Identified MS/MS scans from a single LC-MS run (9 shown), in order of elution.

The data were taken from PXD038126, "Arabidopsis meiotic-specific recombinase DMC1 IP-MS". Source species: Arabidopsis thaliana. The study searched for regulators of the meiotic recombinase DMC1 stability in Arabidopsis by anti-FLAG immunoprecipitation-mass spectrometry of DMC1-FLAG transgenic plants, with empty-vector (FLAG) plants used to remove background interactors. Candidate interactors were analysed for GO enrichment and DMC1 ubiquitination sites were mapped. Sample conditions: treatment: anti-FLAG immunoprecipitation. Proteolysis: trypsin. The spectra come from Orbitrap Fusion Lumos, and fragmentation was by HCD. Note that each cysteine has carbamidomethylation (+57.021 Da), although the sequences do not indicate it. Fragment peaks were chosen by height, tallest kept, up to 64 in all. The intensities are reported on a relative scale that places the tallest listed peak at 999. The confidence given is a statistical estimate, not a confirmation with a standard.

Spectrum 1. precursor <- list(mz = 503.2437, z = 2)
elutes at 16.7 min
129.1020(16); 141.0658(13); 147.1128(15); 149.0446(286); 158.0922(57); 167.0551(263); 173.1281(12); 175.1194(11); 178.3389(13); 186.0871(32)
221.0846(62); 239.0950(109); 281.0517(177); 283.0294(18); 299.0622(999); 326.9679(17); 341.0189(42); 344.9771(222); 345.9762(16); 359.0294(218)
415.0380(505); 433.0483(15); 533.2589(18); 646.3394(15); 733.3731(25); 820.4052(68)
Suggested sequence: NASSIDEAAK
Posterior probability: 0.90
Chemical formula: C40H68N12O18
Fragment matches:
y1	147.11
y5	533.26
y6	646.34
y7	733.37
y8	820.41
b2	186.09
y1-H2O	129.10
a2	158.09

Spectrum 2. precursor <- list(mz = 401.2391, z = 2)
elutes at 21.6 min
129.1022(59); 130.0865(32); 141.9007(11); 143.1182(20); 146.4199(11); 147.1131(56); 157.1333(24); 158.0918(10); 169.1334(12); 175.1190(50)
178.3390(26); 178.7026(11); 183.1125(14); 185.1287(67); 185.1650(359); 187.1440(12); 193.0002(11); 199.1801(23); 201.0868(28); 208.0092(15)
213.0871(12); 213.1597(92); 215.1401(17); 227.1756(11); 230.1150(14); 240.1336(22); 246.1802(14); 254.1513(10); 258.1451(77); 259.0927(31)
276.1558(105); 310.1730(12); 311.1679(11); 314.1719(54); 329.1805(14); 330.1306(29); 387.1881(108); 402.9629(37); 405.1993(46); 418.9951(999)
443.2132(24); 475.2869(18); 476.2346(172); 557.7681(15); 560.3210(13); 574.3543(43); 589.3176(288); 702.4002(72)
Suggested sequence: VIIAEEK
Posterior probability: 0.99
Chemical formula: C36H64N8O12
Fragment matches:
y1	147.11
y2	276.16
y3	405.20
y4	476.23
y5	589.32
y6	702.40
b2	213.16
y1-H2O	129.10
y1-NH3	130.09
y2-H2O	258.15
y3-H2O	387.19
a2	185.17
int IA-CO	157.13
int IA	185.13
int II-CO	199.18
int AE	201.09
int II	227.18
int EE	259.09
int IAE	314.17
int AEE	330.13
int IAEE	443.21

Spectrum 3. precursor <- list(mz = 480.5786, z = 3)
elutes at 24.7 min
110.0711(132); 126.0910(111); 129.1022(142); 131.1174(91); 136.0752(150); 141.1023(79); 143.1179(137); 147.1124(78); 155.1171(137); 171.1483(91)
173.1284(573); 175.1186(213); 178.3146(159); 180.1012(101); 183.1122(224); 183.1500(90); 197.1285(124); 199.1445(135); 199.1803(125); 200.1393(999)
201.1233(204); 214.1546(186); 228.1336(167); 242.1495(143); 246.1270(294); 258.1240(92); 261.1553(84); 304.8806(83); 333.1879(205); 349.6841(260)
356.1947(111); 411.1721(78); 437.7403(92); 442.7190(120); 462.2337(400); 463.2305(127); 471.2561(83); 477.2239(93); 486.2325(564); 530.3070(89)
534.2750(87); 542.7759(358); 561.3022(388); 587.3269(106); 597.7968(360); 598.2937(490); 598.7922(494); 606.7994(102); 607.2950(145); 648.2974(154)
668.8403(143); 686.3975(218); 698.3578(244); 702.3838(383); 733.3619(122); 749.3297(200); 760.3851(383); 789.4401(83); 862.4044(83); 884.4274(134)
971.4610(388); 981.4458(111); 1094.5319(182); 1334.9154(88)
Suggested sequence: NLQLSGEHVEASR
Posterior probability: 0.99
Chemical formula: C59H98N20O22
Fragment matches:
y1	175.12
y3	333.19
y4	462.23
y5	561.30
y6	698.36
y6 2+	349.68
y8	884.43
y8 2+	442.72
y9	971.46
y9 2+	486.23
y10 2+	542.78
y11 2+	606.80
b2	228.13
b3	356.19
y9-H2O 2+	477.22
y11-H2O 2+	597.80
y11-NH3 2+	598.29
b8-NH3	862.40
a2	200.14
int LS-CO	173.13
int LS-H2O	183.11
int LS	201.12
int LQ-CO	214.15
int LQ	242.15
immonium H	110.07
y11-NH3 2+ isotope	598.79

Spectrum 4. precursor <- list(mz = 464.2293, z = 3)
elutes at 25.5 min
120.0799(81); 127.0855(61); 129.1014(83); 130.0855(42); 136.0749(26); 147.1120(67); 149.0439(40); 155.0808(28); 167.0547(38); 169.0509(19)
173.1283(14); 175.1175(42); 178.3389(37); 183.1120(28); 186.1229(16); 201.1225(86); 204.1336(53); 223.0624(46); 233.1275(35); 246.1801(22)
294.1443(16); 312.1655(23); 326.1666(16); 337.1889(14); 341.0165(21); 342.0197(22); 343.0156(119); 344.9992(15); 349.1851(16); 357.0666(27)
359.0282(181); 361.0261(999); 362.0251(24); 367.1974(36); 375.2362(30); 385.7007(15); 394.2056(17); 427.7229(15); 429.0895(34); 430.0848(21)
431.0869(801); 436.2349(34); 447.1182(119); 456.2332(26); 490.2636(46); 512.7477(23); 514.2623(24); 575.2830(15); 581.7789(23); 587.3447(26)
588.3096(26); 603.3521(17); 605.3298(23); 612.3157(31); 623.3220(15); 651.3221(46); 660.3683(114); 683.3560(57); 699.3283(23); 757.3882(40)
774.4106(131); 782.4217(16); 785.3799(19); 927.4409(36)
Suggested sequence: DLERHFEPYGK
Posterior probability: 0.90
Chemical formula: C63H91N17O19
Fragment matches:
y1	147.11
y2	204.13
y3	367.20
y9 2+	581.78
b4	514.26
b5	651.32
b5 2+	326.17
b7	927.44
b8 2+	512.75
y1-H2O	129.10
y1-NH3	130.09
y2-H2O	186.12
y3-H2O	349.19
y5-H2O	575.28
a2	201.12
a5	623.32
immonium F	120.08
immonium Y	136.07
Further peaks fit a co-eluting peptide: GPNGLDLSR (2+), giving b2 155.08, y1 175.12, y3 375.24, y4 490.26, y6 660.37, y7 774.41

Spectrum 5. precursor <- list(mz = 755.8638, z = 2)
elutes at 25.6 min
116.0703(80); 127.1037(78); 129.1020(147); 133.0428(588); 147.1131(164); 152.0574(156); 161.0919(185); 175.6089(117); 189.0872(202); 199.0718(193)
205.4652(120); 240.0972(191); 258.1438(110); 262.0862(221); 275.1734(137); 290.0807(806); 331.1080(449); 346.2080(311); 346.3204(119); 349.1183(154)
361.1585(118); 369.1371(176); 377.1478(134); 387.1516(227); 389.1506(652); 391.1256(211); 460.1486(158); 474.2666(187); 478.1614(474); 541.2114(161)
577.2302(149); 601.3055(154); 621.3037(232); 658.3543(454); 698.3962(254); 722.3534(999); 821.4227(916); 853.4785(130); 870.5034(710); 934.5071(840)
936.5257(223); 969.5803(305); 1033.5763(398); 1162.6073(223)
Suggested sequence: STCEVLVTM[Oxidation]QAQK
Posterior probability: 0.99
Chemical formula: C61H107N17O23S2
Fragment matches:
y1	147.11
y2	275.17
y3	346.21
y4	474.27
y5	621.30
y6	722.35
y7	821.42
y8	934.51
y9	1033.58
y10	1162.61
b2	189.09
b3	349.12
b4	478.16
b5	577.23
y1-H2O	129.10
y2-NH3	258.14
y6-CH4SO	658.35
y8-CH4SO	870.50
y9-CH4SO	969.58
b3-H2O	331.11
b4-H2O	460.15
a2	161.09
int TC	262.09
int CE	290.08
int TM[Oxidation]Q	377.15
int CEV	389.15
immonium C(cam)	133.04

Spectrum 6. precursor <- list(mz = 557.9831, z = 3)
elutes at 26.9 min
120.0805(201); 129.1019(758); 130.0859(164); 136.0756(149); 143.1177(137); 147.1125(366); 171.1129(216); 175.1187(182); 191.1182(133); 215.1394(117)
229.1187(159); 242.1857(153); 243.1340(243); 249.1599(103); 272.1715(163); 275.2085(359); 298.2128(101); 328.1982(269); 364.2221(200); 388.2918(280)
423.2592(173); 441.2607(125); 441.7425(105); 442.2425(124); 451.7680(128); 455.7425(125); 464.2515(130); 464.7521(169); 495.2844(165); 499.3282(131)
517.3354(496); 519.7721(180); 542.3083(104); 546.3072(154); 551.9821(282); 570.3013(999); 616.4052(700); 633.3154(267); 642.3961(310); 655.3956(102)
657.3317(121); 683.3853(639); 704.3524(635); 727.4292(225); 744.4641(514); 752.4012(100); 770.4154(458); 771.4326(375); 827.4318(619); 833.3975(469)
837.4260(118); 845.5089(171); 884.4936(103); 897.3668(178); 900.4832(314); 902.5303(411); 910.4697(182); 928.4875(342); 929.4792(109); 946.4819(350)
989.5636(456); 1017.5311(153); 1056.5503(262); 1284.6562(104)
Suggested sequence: GNRIELSGTQVEIKK
Posterior probability: 0.99
Chemical formula: C71H126N22O24
Fragment matches:
y1	147.11
y2	275.21
y3	388.29
y4	517.34
y5	616.41
y6	744.46
y7	845.51
y7 2+	423.26
y8	902.53
y8 2+	451.77
y9	989.56
y9 2+	495.28
b4	441.26
b5	570.30
b6	683.39
b7	770.42
b8	827.43
b9	928.49
b9 2+	464.75
b10	1056.55
b12	1284.66
y1-H2O	129.10
y1-NH3	130.09
y4-H2O	499.33
y6-NH3	727.43
y6-NH3 2+	364.22
b7-H2O	752.40
b9-H2O	910.47
b9-H2O 2+	455.74
b10-H2O 2+	519.77
a5	542.31
prec-H2O 3+	551.98
int IE-CO	215.14
int VE	229.12
int IK	242.19
int IE	243.13
Further peaks fit a co-eluting peptide: VALEACVQAR (2+), giving b2 171.11, y1 175.12, y5 633.32, y6 704.35, y7 833.40, y8 946.48

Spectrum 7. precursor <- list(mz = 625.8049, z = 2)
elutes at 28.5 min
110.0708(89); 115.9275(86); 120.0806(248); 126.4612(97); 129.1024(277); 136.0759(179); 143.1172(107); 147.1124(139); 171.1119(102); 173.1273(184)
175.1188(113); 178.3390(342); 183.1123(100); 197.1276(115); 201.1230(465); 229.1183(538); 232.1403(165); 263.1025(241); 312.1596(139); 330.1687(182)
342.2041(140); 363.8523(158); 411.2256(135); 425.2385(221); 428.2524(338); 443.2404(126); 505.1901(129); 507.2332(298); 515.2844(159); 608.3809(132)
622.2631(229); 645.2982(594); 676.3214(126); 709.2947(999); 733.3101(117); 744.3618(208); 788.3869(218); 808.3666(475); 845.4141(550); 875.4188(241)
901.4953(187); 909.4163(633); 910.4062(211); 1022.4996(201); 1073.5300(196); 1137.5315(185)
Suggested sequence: IDITVSDAM[Oxidation]NR
Posterior probability: 0.99
Chemical formula: C50H87N15O20S
Fragment matches:
y1	175.12
y4	507.23
y5	622.26
y6	709.29
y7	808.37
y8	909.42
y9	1022.50
y10	1137.53
b2	229.12
b3	342.20
y4-CH4SO	443.24
y6-CH4SO	645.30
y7-CH4SO	744.36
y8-CH4SO	845.41
y10-CH4SO	1073.53
b4-H2O	425.24
a2	201.12
int DIT	330.17

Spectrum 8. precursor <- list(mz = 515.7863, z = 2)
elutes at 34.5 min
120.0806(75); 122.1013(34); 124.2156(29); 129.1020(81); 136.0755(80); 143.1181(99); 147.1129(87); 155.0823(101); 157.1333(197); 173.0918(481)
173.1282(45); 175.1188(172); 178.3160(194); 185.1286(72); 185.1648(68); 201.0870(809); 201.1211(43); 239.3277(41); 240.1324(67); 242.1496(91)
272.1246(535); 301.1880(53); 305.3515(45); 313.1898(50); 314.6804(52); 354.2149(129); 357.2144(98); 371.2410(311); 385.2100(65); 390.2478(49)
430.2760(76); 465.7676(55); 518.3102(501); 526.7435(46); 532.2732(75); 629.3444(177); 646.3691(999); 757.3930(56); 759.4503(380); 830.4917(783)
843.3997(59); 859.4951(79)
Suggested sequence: AEAIQFPVR
Posterior probability: 0.99
Chemical formula: C47H75N13O13
Fragment matches:
y1	175.12
y3	371.24
y4	518.31
y5	646.37
y6	759.45
y7	830.49
b2	201.09
b3	272.12
b4	385.21
b7	757.39
y3-NH3	354.21
y5-NH3	629.34
a2	173.09
a4	357.21
int AI-CO	157.13
int AI	185.13
int IQ	242.15
int AIQ	313.19
immonium F	120.08

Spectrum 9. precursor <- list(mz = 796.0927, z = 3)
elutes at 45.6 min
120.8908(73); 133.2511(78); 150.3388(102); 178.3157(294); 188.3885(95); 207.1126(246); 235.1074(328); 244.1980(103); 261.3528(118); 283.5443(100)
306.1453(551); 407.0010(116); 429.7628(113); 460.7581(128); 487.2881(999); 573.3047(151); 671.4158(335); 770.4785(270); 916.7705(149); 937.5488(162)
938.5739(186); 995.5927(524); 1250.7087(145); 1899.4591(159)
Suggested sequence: SFAVTGVEPSVM[Oxidation]GIGPAVAIPAATK
Posterior probability: 0.90
Chemical formula: C107H176N26O33S
Fragment matches:
y5	487.29
y7	671.42
y8	770.48
y10	938.57
y11	995.59
b2	235.11
b3	306.15
a2	207.11